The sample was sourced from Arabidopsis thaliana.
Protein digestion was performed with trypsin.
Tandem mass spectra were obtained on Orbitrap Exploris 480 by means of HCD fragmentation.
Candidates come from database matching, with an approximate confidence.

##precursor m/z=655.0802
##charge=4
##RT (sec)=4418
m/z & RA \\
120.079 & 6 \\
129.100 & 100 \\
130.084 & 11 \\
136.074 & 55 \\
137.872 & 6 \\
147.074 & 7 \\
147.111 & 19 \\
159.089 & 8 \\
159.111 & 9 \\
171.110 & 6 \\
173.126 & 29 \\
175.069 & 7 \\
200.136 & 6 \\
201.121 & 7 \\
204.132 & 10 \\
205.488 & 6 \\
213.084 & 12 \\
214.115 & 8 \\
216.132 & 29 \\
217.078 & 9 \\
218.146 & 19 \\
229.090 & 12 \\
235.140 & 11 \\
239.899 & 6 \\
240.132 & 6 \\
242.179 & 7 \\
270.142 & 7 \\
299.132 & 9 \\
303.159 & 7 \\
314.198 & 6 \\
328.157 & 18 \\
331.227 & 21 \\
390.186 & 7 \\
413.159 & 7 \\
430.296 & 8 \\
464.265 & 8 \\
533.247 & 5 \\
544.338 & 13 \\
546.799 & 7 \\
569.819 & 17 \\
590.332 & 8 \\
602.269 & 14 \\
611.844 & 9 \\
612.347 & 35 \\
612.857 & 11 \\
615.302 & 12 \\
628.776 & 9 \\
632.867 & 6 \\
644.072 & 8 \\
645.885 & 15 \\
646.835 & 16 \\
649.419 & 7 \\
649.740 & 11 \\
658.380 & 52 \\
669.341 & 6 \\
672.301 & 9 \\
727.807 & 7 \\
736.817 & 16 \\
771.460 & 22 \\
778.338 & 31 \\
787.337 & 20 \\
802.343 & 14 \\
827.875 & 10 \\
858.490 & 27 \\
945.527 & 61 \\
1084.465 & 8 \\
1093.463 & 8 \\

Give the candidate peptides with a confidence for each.
SKSSPDAEKYYSETVSSLNNVLAK
P(correct): 0.99

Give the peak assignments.
129.100 y1-H2O, 130.084 y1-NH3, 136.074 imm Y, 147.074 internal-SS-CO, 147.111 y1, 175.069 internal-SS, 200.136 y2-H2O, 201.121 y2-NH3, 213.084 internal-PD, 214.115 internal-NV, 216.132 b2, 217.078 internal-SE, 218.146 y2, 229.090 internal-NN, 303.159 b3, 314.198 y3-NH3, 328.157 internal-NNV, 331.227 y3, 413.159 internal-PDAE, 430.296 y4, 464.265 y9-H2O++, 544.338 y5, 602.269 b6, 628.776 b11++, 658.380 y6, 672.301 b12++, 727.807 b13-H2O++, 736.817 b13++, 771.460 y7, 778.338 b14-H2O++, 787.337 b14++, 802.343 b8, 827.875 b15-H2O++, 858.490 y8, 945.527 y9

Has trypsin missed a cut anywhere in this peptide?
After K2 and K9; 2 in total.

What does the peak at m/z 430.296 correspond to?
Peak m/z 430.296 -> y4: the last 4 residues (VLAK), charge 1+.